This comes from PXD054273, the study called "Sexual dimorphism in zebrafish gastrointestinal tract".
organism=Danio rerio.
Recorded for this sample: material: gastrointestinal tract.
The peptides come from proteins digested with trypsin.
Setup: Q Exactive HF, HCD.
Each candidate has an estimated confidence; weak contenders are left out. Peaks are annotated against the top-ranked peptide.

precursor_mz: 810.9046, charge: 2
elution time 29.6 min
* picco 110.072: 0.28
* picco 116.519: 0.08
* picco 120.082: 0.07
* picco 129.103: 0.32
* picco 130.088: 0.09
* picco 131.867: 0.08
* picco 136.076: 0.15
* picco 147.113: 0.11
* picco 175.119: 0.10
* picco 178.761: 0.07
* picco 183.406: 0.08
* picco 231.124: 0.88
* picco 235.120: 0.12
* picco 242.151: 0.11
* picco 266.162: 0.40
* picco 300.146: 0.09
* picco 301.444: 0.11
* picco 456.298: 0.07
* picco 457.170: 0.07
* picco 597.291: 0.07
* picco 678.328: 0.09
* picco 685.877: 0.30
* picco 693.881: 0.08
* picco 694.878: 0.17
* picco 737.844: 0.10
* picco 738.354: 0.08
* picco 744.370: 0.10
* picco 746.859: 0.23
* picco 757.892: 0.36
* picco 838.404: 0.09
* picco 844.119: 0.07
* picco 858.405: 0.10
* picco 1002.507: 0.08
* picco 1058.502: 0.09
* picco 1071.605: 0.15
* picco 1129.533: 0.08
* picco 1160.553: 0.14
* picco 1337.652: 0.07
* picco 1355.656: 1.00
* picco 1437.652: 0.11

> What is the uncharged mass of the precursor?
1619.795 Da. Working: subtract the proton mass 1.00728 from the m/z, then multiply by 2.

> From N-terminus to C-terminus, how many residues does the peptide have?
Residue count: 14.

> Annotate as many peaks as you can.
147.113 = y1 +K, 597.291 = y5, 744.370 = y6 +F, 858.405 = y7 +N, 1058.502 = y9 +TV, 1129.533 = y10 +A, 1355.656 = y12 +PE, 678.328 = y12 2+, 746.859 = y13 2+ +H, 266.162 = b2 +KH, 737.844 = b13 2+, 129.103 = y1-H2O, 130.088 = y1-NH3, 1337.652 = y12-H2O, 738.354 = y13-NH3 2+, 235.120 = internal HP, 110.072 = immonium H, 120.082 = immonium F

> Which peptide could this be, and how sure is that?
KHPEATVNFSEFSK
Confidence in the match: 99%
Competing matches: none close

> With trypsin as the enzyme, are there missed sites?
1 left uncut: after K1.

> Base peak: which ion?
m/z 1355.656, ion y12, the last 12 residues (PEATVNFSEFSK), charge 1+.

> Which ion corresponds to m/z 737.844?
mz=737.844; ion=b13 2+; description=the first 13 residues (KHPEATVNFSEFS), charge 2+